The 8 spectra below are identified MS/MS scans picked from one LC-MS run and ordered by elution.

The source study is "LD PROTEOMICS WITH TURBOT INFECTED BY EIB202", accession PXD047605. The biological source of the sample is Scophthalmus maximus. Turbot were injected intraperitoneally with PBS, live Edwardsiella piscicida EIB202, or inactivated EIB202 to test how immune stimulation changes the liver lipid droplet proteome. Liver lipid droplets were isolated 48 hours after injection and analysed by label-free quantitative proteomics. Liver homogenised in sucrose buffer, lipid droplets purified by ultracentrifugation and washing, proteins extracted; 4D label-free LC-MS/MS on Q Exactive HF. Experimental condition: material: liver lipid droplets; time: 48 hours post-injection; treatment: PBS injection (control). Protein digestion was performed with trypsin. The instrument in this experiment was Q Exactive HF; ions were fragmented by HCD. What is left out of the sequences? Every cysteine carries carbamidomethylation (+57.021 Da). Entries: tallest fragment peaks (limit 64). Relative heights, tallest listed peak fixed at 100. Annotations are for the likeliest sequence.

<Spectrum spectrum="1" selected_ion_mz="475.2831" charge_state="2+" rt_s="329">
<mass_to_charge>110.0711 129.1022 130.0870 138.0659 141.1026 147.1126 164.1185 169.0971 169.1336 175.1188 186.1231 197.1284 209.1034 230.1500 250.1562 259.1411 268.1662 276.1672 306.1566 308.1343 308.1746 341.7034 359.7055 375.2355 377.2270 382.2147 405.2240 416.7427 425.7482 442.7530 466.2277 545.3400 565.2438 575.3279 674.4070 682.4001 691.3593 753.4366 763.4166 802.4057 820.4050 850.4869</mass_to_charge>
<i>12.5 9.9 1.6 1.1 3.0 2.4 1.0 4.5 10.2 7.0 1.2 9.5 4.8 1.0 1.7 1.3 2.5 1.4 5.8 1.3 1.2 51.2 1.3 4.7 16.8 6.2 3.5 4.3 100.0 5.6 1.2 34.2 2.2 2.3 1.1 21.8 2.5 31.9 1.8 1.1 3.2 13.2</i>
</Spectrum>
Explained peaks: 175.1188 = y(1); 276.1672 = y(2); 375.2355 = y(3); 545.3400 = y(5); 682.4001 = y(6); 341.7034 = y(6)^2; 753.4366 = y(7); 850.4869 = y(8); 425.7482 = y(8)^2; 197.1284 = b(2); 268.1662 = b(3); 405.2240 = b(4); 575.3279 = b(6); 259.1411 = y(2)-NH3; 416.7427 = y(8)-H2O^2; 250.1562 = b(3)-H2O; 169.1336 = a(2); 377.2270 = a(4); 141.1026 = internal PA-CO; 169.0971 = internal PA; 209.1034 = internal AH; 306.1566 = internal PAH; 110.0711 = immonium H
Possible identities:
* VPAHAVVTR (99%)
Modifications: none | Molecular formula: C42H72N14O11 | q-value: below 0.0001 | Precursor neutral mass: 948.552 Da

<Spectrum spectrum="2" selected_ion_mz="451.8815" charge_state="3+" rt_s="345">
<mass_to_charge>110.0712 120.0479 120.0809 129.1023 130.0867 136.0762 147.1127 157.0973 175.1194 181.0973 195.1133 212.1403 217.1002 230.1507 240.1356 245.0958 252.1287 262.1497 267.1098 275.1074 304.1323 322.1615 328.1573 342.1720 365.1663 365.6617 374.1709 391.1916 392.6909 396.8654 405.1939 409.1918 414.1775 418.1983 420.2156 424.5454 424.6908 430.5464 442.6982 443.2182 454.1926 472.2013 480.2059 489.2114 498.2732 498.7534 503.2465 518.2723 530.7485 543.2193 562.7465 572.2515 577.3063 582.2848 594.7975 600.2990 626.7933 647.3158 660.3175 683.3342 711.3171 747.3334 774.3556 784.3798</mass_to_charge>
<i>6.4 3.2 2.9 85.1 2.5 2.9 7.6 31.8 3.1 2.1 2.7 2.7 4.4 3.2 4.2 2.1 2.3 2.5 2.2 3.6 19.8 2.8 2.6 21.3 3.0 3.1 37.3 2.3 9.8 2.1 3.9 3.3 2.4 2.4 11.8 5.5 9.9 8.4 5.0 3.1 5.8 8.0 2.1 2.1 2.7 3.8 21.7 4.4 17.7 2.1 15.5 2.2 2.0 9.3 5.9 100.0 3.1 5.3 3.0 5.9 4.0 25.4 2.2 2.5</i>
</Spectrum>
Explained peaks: 175.1194 = y(1); 711.3171 = y(5); 424.6908 = y(6)^2; 489.2114 = y(7)^2; 562.7465 = y(8)^2; 626.7933 = y(9)^2; 418.1983 = y(9)^3; 230.1507 = b(2); 322.1615 = b(5)^2; 405.1939 = y(3)-CH4SO; 518.2723 = y(4)-CH4SO; 647.3158 = y(5)-CH4SO; 784.3798 = y(6)-CH4SO; 392.6909 = y(6)-CH4SO^2; 480.2059 = y(7)-H2O^2; 530.7485 = y(8)-CH4SO^2; 594.7975 = y(9)-CH4SO^2; 212.1403 = b(2)-H2O; 430.5464 = prec-CH4SO^3; 110.0712 = immonium H; 120.0809 = immonium F
Possible identities:
* TKFEHELM[+15.9949]M[+15.9949]R (90%)
Modifications: oxidation on M8 and oxidation on M9 | Molecular formula: C57H92N16O18S2 | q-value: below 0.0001 | Precursor neutral mass: 1352.623 Da
Another precursor seems to contribute: GVM[+15.9949]PPGSDK (2+), giving 147.1127 = y(1); 157.0973 = b(2); 304.1323 = b(3); 503.2465 = y(5); 600.2990 = y(6); 747.3334 = y(7)

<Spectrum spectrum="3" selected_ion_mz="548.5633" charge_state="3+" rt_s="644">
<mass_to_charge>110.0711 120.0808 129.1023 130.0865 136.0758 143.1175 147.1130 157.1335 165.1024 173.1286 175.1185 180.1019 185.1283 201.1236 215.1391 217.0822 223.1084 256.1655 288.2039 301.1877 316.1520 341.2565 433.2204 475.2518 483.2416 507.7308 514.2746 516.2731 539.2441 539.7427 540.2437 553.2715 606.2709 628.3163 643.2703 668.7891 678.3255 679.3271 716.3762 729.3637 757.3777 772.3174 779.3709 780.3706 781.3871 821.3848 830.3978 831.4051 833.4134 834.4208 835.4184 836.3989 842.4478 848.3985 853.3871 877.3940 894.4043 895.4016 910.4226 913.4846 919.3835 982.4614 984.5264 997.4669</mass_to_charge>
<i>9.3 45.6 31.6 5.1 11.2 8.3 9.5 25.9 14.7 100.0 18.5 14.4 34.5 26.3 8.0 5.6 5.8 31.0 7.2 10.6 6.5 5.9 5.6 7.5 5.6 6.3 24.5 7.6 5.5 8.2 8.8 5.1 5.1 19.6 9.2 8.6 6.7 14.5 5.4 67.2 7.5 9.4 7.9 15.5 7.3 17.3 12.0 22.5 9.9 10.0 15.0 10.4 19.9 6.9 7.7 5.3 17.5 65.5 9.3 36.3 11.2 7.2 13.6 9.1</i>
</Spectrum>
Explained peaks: 175.1185 = y(1); 483.2416 = y(4); 643.2703 = y(5); 772.3174 = y(6); 919.3835 = y(7); 668.7891 = y(11)^2; 110.0711 = immonium H; 120.0808 = immonium F
Possible identities:
* FCTSTQFECGNHR (90%)
Modifications: only the fixed ones | Molecular formula: C67H98N22O23S2 | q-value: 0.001 | Precursor neutral mass: 1642.668 Da

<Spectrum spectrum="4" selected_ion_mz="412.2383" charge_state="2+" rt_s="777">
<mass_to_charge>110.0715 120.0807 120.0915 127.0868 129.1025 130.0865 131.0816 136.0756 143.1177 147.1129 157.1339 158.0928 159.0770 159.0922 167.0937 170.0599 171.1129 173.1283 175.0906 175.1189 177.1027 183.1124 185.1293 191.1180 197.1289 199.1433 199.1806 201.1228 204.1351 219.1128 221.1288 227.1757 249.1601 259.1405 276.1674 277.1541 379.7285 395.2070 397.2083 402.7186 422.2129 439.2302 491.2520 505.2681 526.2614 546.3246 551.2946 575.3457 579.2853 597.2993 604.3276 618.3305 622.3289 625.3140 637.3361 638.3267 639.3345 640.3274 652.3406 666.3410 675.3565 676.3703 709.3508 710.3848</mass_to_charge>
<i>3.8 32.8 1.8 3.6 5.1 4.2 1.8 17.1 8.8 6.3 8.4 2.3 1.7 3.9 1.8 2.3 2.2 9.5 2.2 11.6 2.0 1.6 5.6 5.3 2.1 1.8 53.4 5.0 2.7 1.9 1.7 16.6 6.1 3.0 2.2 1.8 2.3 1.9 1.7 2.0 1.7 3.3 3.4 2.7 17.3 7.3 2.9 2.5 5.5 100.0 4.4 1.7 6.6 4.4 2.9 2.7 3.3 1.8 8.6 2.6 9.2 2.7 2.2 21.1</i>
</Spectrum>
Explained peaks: 175.1189 = y(1); 276.1674 = y(2); 439.2302 = y(3); 526.2614 = y(4); 597.2993 = y(5); 710.3848 = y(6); 227.1757 = b(2); 158.0928 = y(1)-NH3; 259.1405 = y(2)-NH3; 579.2853 = y(5)-H2O; 199.1806 = a(2); 131.0816 = internal AS-CO; 157.1339 = internal LA-CO; 159.0770 = internal AS; 185.1293 = internal LA; 136.0756 = immonium Y
Possible identities:
* LLASYTR (99%)
Modifications: none | Molecular formula: C37H62N10O11 | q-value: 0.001 | Precursor neutral mass: 822.462 Da

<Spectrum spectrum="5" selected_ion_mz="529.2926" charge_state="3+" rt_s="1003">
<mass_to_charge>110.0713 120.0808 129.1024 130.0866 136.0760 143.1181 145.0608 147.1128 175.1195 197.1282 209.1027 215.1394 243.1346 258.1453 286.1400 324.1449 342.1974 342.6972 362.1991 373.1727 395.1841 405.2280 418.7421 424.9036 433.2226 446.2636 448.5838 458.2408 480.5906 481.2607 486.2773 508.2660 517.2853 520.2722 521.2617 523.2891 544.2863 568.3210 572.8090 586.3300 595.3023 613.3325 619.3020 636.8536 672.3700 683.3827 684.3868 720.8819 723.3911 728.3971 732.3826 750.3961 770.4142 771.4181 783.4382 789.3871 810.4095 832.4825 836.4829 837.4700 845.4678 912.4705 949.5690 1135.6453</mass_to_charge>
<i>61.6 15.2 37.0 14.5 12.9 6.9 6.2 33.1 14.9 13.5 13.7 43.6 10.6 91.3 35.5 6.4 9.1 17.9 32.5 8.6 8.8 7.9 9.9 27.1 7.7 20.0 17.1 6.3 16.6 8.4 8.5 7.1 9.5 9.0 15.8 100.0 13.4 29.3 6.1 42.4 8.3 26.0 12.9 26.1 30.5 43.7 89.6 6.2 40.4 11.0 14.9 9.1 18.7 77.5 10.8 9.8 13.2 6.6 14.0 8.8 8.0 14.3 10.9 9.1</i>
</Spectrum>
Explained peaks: 147.1128 = y(1); 586.3300 = y(5); 723.3911 = y(6); 362.1991 = y(6)^2; 836.4829 = y(7); 418.7421 = y(7)^2; 949.5690 = y(8); 1135.6453 = y(9); 568.3210 = y(9)^2; 636.8536 = y(10)^2; 424.9036 = y(10)^3; 672.3700 = y(11)^2; 448.5838 = y(11)^3; 486.2773 = y(12)^3; 243.1346 = b(2); 750.3961 = b(6); 129.1024 = y(1)-H2O; 130.0866 = y(1)-NH3; 258.1453 = y(2)-H2O; 433.2226 = b(4)-H2O; 619.3020 = b(5)-H2O; 732.3826 = b(6)-H2O; 845.4678 = b(7)-H2O; 520.2722 = b(9)-H2O^2; 215.1394 = a(2); 523.2891 = prec-H2O^3; 209.1027 = internal AH; 324.1449 = internal HW; 395.1841 = internal AHW; 508.2660 = internal LAHW; 110.0713 = immonium H
Possible identities:
* ELAHWIIHGRPEK (99%)
Modifications: none | Molecular formula: C73H112N22O18 | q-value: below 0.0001 | Precursor neutral mass: 1584.856 Da

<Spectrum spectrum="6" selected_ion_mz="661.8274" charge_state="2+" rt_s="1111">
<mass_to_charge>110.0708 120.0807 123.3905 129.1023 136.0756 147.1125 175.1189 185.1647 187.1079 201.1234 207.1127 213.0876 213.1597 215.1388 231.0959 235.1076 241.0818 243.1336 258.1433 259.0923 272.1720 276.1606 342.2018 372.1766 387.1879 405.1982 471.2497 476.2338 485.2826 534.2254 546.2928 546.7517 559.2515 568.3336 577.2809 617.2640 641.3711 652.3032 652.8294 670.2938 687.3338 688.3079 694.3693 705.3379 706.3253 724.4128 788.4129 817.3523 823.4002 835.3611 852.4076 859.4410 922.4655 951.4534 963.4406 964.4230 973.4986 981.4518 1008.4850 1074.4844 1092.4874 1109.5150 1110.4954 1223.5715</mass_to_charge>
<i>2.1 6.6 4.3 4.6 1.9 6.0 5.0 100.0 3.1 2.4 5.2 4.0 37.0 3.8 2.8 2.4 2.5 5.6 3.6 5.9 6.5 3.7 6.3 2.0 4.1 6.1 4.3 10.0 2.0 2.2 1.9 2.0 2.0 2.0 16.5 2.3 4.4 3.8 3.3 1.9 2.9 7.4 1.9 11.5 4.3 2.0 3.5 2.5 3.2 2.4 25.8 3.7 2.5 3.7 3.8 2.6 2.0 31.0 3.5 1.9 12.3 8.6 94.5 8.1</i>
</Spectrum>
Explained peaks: 147.1125 = y(1); 405.1982 = y(3); 476.2338 = y(4); 577.2809 = y(5); 705.3379 = y(6); 852.4076 = y(7); 981.4518 = y(8); 1110.4954 = y(9); 1223.5715 = y(10); 213.1597 = b(2); 342.2018 = b(3); 471.2497 = b(4); 129.1023 = y(1)-H2O; 258.1433 = y(2)-H2O; 387.1879 = y(3)-H2O; 687.3338 = y(6)-H2O; 688.3079 = y(6)-NH3; 963.4406 = y(8)-H2O; 964.4230 = y(8)-NH3; 1092.4874 = y(9)-H2O; 546.7517 = y(9)-H2O^2; 185.1647 = a(2); 215.1388 = internal IE-CO; 231.0959 = internal EE-CO; 241.0818 = internal EE-H2O; 243.1336 = internal IE; 259.0923 = internal EE; 372.1766 = internal IEE; 120.0807 = immonium F
Possible identities:
* VIEEFQTAEEK (99%)
Modifications: none | Molecular formula: C58H91N13O22 | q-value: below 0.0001 | Precursor neutral mass: 1321.640 Da

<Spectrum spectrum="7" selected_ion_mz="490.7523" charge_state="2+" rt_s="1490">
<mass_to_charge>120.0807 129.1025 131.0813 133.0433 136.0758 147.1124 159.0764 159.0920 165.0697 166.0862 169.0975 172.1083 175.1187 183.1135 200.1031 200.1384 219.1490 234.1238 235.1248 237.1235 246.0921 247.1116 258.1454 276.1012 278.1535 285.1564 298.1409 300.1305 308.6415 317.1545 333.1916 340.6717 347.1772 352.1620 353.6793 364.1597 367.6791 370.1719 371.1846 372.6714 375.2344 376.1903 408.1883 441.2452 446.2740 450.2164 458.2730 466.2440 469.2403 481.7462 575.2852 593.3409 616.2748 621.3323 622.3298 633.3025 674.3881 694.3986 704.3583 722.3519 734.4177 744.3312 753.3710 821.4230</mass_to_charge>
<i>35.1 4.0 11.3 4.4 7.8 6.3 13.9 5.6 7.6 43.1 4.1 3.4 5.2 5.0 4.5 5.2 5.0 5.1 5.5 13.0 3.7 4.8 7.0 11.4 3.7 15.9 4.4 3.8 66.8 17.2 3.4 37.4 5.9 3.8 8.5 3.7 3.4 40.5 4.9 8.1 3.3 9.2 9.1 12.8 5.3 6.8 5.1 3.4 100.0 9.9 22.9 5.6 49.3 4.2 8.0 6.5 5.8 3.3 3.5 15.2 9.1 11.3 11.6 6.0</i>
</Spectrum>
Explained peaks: 175.1187 = y(1); 375.2344 = y(3); 446.2740 = y(4); 593.3409 = y(5); 753.3710 = y(6); 200.1384 = a(2); 481.7462 = prec-H2O^2; 120.0807 = immonium F; 133.0433 = immonium C(cam)
Possible identities:
* QVCFASIR (85%)
* SAVFPAEMK as its M+1 isotope (5%)
Different peptides fit this precursor.
Modifications: only the fixed ones | Molecular formula: C42H69N13O12S | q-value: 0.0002 | Precursor neutral mass: 979.490 Da

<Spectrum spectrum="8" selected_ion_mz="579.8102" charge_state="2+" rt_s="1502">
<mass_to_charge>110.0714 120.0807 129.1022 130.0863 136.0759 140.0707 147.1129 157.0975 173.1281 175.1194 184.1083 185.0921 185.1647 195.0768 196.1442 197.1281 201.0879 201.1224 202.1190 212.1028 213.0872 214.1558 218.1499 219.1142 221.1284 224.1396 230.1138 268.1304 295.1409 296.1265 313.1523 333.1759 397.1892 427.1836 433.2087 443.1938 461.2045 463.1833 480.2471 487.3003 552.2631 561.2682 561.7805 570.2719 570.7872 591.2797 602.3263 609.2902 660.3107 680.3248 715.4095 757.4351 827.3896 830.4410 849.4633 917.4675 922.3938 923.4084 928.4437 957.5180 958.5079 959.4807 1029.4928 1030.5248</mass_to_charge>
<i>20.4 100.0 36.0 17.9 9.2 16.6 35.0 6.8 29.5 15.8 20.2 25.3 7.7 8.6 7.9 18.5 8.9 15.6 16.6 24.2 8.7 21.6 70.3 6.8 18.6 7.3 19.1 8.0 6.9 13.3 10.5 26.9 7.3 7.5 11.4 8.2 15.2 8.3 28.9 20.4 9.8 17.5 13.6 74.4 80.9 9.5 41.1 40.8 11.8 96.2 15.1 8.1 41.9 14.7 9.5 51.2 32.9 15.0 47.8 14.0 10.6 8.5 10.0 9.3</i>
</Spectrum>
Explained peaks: 175.1194 = y(1); 487.3003 = y(5); 602.3263 = y(6); 715.4095 = y(7); 830.4410 = y(8); 917.4675 = y(9); 224.1396 = b(2)-H2O; 427.1836 = b(4)-NH3; 214.1558 = a(2)
Possible identities:
* QLSDLDGGVVR (90%)
Modifications: none | Molecular formula: C48H83N15O18 | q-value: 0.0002 | Precursor neutral mass: 1157.606 Da
Another precursor seems to contribute: QTTFAEFDAK (2+), giving 147.1129 = y(1); 218.1499 = y(2); 230.1138 = b(2); 333.1759 = y(3); 480.2471 = y(4); 609.2902 = y(5); 680.3248 = y(6); 827.3896 = y(7); 928.4437 = y(8); 1029.4928 = y(9)